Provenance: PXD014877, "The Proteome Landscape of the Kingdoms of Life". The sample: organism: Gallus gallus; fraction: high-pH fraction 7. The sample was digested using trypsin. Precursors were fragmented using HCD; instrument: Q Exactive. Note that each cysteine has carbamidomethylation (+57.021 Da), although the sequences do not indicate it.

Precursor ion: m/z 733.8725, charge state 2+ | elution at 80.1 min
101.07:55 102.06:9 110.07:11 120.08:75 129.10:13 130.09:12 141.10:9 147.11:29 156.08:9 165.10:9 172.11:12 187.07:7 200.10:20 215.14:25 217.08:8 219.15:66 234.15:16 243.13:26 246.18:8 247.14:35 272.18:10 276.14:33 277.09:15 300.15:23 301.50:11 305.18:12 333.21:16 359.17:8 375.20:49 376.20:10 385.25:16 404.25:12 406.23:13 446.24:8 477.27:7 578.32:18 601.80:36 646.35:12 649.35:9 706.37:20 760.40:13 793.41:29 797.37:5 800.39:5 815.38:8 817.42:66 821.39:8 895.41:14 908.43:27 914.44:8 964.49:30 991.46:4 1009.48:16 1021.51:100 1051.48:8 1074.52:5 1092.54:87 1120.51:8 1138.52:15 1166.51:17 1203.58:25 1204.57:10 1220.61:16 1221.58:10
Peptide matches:
  VFQAGFGNNQASVK - 0.99
Modifications: none | Elemental formula: C65H99N19O20 | Calculated mass: 1465.7314 Da | Precursor mass error: -0.6 ppm | Share of listed intensity explained: 64% | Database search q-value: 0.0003 | Taxon: Gallus gallus | Measured neutral mass: 1465.730 Da | Order not fixed by the main ion series: V1-F2, N9-Q10
Fragment ions: imm. Q (101.07) | imm. F (120.08) | y1-H2O (129.10) | y1-NH3 (130.09) | y1 (147.11) | int(QA-CO) (172.11) | int(QA) (200.10) | a2 (219.15) | y2 (246.18) | b2 (247.14) | int(FQ) (276.14) | y3 (333.21) | b3 (375.20) | y4 (404.25) | b4 (446.24) | y12-H2O²⁺ (601.80) | y6 (646.35) | y7 (760.40) | y8-NH3 (800.39) | y8 (817.42) | b8 (821.39) | y9 (964.49) | y10 (1021.51) | y11 (1092.54) | y12-NH3 (1203.58) | y12 (1220.61) | b12 (1221.58)
Probable co-eluting peptide: LEGIEGDTVM[+15.9949]ETDSGATATASK, 3+, precursor 733.67. Ions: y2 (234.15) | b2 (243.13) | b3 (300.15) | y3 (305.18) | y4 (406.23) | y5 (477.27) | y6 (578.32) | y7 (649.35) | y9 (793.41) | b8 (815.38) | y10 (908.43) | y11 (1009.48) | y12 (1138.52)